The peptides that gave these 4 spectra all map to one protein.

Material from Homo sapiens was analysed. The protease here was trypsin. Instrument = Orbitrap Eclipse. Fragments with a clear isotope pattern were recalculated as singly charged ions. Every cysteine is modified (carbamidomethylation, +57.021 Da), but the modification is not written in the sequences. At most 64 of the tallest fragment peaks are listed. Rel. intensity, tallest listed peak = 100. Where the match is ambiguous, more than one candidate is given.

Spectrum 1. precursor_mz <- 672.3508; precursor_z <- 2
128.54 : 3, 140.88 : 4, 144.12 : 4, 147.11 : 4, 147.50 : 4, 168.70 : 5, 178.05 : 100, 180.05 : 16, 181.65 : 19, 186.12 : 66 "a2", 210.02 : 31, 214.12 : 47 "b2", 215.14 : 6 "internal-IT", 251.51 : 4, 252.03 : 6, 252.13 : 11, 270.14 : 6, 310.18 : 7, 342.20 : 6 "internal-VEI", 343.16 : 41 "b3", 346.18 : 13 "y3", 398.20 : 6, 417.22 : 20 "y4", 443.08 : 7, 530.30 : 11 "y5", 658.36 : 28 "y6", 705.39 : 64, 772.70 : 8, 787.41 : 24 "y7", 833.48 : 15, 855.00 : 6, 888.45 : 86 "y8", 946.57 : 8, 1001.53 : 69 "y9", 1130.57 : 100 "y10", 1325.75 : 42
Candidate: NVEITEQLANGR
Match probability: 0.99
Alternative assignments: nothing close

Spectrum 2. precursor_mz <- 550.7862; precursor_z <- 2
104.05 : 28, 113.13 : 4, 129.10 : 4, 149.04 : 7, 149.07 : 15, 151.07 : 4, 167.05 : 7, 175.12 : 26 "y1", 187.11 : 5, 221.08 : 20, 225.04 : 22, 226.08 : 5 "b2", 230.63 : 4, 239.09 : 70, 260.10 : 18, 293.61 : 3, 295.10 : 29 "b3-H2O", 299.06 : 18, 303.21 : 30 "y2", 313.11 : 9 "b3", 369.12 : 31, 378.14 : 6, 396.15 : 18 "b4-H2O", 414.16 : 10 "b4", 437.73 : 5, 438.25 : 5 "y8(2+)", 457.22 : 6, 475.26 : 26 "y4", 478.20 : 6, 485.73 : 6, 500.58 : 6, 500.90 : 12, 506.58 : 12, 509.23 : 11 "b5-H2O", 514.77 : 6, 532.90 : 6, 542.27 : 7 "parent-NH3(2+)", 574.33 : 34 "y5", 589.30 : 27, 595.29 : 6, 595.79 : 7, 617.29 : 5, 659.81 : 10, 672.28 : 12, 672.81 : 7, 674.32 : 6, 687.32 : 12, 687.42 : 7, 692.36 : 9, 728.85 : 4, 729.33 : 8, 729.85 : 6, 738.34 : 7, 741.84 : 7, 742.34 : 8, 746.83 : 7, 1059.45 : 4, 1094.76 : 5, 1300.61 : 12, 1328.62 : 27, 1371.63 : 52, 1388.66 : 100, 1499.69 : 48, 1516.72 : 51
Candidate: (pyro)-QNSTLVGDKR
Match probability: 0.99
Alternative assignments: nothing close

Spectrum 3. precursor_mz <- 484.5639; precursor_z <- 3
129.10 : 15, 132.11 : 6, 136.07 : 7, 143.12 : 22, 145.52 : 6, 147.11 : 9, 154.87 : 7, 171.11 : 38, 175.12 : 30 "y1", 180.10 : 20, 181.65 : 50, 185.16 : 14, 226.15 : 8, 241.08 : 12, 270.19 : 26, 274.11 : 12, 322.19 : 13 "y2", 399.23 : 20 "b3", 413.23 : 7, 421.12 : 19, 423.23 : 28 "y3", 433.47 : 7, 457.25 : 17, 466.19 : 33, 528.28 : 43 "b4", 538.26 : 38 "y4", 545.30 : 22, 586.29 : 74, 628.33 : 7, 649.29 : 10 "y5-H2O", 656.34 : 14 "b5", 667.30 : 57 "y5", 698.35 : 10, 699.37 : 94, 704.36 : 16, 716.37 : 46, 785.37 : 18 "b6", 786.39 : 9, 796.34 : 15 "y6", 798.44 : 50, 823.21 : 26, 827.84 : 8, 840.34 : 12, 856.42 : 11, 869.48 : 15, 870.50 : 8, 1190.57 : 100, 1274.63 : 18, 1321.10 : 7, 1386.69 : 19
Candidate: RLEEQEEDTFR
Match probability: 0.99
Alternative assignments: nothing close

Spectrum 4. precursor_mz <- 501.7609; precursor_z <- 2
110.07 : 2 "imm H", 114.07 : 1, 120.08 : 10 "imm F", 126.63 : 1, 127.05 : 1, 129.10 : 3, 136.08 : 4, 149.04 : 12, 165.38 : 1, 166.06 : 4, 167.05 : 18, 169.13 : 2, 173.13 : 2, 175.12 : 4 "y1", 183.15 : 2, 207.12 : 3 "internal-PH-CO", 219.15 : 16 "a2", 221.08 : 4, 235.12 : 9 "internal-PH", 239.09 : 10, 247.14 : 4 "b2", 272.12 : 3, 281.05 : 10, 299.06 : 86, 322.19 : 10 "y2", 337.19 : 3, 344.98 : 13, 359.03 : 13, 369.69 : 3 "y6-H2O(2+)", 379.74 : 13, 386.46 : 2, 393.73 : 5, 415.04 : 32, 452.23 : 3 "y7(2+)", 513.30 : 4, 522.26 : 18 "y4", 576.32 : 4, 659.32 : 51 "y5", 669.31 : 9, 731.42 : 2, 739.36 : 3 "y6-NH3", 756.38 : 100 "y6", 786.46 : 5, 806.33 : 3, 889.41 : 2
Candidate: VFPHAEFR
Match probability: 0.99
Alternative assignments: nothing close

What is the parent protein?
ATPase family AAA domain-containing protein 2 (ATAD2, Q6PL18).

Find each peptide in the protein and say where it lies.
NVEITEQLANGR (92-103), VFPHAEFR (723-730), RLEEQEEDTFR (977-987), QNSTLVGDKR (1129-1138).

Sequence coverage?
Sequence coverage: 41/1390 residues, 3%.